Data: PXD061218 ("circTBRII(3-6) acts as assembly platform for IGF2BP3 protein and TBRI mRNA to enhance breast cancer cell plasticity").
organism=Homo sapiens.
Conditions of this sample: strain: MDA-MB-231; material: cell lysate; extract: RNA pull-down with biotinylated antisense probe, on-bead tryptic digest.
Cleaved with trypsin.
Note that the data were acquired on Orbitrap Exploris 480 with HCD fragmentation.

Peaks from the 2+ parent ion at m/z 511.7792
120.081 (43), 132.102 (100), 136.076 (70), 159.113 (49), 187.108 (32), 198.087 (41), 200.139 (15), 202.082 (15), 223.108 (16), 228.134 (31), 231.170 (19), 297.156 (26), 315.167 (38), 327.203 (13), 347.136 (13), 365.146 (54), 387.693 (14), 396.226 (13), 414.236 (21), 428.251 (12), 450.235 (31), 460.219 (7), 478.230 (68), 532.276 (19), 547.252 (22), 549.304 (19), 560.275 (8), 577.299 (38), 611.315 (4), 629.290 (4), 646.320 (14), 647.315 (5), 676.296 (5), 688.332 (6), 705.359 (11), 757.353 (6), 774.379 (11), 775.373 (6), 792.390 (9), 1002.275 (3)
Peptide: YSNLVQSVL (confident, 99%)
Modified residues: none | Formula: C46H75N11O15 | Share of listed intensity explained: 79% | Backbone bonds with an ion: 6 of 8 | Organism: Homo sapiens | Measured neutral mass: 1021.544 Da | Specificity: one end was not made by the enzyme | Order taken from the database: Y1-N3
Fragment ions:
ion	m/z
y1+	132.102
immonium Y	136.076
internal-SV-CO	159.113
internal-SV	187.108
internal-NL-CO	200.139
internal-SN	202.082
a2+	223.108
internal-NL	228.134
y2+	231.170
internal-SNL-H2O	297.156
internal-SNL	315.167
internal-NLV	327.203
b3-H2O+	347.136
b3+	365.146
internal-SNLV	414.236
y4-H2O+	428.251
a4+	450.235
b4-H2O+	460.219
b4+	478.230
a5+	549.304
b5-NH3+	560.275
b5+	577.299
b6-NH3+	688.332
b6+	705.359
b7-H2O+	774.379
b7+	792.390